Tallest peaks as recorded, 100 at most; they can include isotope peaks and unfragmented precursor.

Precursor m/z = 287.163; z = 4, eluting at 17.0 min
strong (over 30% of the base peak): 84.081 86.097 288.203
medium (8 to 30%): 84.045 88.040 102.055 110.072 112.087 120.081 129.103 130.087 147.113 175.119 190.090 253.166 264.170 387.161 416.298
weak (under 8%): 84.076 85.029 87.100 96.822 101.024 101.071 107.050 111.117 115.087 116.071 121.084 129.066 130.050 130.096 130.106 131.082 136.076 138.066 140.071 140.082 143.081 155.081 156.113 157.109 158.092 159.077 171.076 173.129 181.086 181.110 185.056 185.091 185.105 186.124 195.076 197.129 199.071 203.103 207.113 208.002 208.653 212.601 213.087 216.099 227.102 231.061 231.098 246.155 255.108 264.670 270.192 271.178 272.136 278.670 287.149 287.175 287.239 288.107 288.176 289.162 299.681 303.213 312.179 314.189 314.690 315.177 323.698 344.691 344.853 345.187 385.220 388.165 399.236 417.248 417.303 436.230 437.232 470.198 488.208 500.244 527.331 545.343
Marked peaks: 147.113 -> y1; 303.213 -> y2; 416.298 -> y3; 208.653 -> y3++; 545.343 -> y4; 323.698 -> y5++; 344.853 -> y8+++; 270.192 -> b2; 385.220 -> b3; 500.244 -> b4; 129.103 -> y1-H2O; 130.087 -> y1-NH3; 527.331 -> y4-H2O; 264.170 -> y4-H2O++; 253.166 -> b2-NH3; 387.161 -> internal RDD; 399.236 -> internal ELR; 488.208 -> internal RDDT; 84.045 -> immonium E-H2O; 84.081 -> immonium K-NH3; 86.097 -> immonium L/I; 88.040 -> immonium D; 102.055 -> immonium E; 112.087 -> immonium R-NH3; 87.100 -> immonium L/I isotope; 264.670 -> y4-H2O++ isotope; 388.165 -> internal RDD isotope; 417.303 -> y3 isotope
Assignment: LRDDTELRK (0.99)
Bonds covered: 8 of 8
Protein: Fumarylacetoacetase (FAH, P16930)
Position in protein: 96-104
Organism: Homo sapiens
Measured neutral mass: 1144.623 Da
Residues the ladder does not order: none

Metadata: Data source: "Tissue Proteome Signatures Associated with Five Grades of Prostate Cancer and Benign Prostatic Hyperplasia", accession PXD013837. The origin of the sample is Homo sapiens. Conditions of this sample: material: prostate tissue; clinical group: benign prostatic hyperplasia. Digestion enzyme: trypsin. Instrument: Q Exactive, HCD.